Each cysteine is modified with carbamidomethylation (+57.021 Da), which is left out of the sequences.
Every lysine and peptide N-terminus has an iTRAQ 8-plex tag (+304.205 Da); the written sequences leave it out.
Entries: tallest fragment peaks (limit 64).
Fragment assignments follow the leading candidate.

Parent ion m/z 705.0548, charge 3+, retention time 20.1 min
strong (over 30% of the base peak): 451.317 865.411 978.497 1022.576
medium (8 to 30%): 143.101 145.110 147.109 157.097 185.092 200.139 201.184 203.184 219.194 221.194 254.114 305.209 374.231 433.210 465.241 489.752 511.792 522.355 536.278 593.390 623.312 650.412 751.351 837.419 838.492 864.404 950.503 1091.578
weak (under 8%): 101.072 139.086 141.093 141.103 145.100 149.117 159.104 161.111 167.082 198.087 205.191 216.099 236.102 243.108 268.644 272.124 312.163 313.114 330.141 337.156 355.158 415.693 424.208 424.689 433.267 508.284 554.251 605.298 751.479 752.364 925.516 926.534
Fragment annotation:
y1: 451.32
y2: 522.36
y3: 593.39
y4: 650.41
y6: 838.49
y7: 925.52
y8: 1022.58
y8++: 511.79
b1: 465.24
b2: 536.28
b3: 623.31
b5: 865.41
b6: 978.50
b7: 1091.58
b3-H2O: 605.30
a2: 508.28
a5: 837.42
a6: 950.50
int PS-CO: 157.10
int PS-H2O: 167.08
int PS: 185.09
int SQ-H2O: 198.09
int SQ: 216.10
int QN: 243.11
int PSS-H2O: 254.11
int PSS: 272.12
int SQN: 330.14
imm. Q: 101.07
whole tag: 305.21
Suggested sequence: CASQNIIPSSTGAAK
P(correct): 99%
Modified residues: only the fixed ones
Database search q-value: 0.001
Neutral mass: 2112.143 Da

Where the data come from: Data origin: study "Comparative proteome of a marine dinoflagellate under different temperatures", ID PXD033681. Organism(s): Prorocentrum donghaiense. The protein sample was treated with trypsin for digestion. Precursors were fragmented using HCD; instrument: Q Exactive.